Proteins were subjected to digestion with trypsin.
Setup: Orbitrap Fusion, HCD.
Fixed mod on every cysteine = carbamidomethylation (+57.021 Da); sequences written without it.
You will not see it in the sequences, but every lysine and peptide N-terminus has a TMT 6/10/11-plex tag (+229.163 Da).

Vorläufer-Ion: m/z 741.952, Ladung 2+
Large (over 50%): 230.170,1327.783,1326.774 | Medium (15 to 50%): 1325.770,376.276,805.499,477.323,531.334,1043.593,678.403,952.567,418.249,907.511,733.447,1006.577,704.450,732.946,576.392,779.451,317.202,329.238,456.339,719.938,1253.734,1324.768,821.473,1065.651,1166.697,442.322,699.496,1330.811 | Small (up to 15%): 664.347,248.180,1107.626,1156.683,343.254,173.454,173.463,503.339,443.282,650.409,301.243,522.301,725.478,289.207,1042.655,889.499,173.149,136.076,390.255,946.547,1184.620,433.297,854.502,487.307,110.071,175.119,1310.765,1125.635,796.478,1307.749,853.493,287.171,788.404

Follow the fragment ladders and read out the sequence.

The precursor ion at m/z 741.952 carries charge 2+, so its neutral mass is 1481.889 Da.

y series, read from the C-terminus, starting from water plus a proton (19.018):
y1 376.276: +357.258 = K(+229.16)
y2 477.323: +101.047 = T
y3 576.392: +99.069 = V
y4 704.450: +128.058 = Q
y5 805.499: +101.049 = T
y6 952.567: +147.068 = F
y7 1065.651: +113.084 = L/I
y8 1166.697: +101.046 = T
Gap between the last y ion and the whole peptide (MH+): 316.20 = S with the terminal +229.16

Reading from the N-terminal end, the b series starts at a proton (1.007):
b1 317.202: +316.195 = S with the terminal +229.16
b2 418.249: +101.047 = T
b3 531.334: +113.085 = L/I
b4 678.403: +147.069 = F
b5 779.451: +101.048 = T
b6 907.511: +128.060 = Q
b7 1006.577: +99.066 = V
b8 1107.626: +101.049 = T
The last b ion falls 357.26 short of MH+ minus water, which corresponds to K(+229.16)

The peptide in the match is STLFTQVTK, at 1481.886 Da by calculation. Note that the steps do not separate L from I.

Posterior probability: 0.99
Peaks accounted for: 376.276 y1, 477.323 y2, 576.392 y3, 704.450 y4, 805.499 y5, 952.567 y6, 1065.651 y7, 1166.697 y8, 317.202 b1, 418.249 b2, 531.334 b3, 678.403 b4, 779.451 b5, 907.511 b6, 1006.577 b7, 1107.626 b8, 889.499 b6-H2O, 289.207 a1, 390.255 a2, 503.339 a3, 650.409 a4, 732.946 p-H2O(2+), 230.170 whole tag, 733.447 p-H2O(2+) M+1